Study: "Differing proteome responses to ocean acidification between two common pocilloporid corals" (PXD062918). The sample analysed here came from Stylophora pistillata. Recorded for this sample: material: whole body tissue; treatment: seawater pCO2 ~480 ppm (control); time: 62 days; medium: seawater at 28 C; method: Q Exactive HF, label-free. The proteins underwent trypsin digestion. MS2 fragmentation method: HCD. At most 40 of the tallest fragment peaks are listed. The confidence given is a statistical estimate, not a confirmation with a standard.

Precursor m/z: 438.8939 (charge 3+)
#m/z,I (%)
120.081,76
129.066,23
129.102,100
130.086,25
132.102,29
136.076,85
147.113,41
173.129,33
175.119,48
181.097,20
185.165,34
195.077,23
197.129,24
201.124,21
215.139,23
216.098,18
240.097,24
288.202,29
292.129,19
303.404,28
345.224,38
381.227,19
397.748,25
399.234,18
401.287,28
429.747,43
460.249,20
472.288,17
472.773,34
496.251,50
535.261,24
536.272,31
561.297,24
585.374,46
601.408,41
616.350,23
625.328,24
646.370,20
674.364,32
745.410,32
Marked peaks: 175.119: y1+ | 288.202: y2+ | 345.224: y3+ | 460.249: y4+ | 561.297: y5+ | 399.234: b3+ | 625.328: b5+ | 381.227: b3-H2O+
Match: ERLPEETDGLR (confidence 99%)
PTMs: none; Calculated monoisotopic mass: 1313.6575 Da; Intensity explained: 17%; Cleavages seen: 7 of 10; Neutral mass: 1313.660 Da; Stretches of unproven order: E1-L3, P4-E5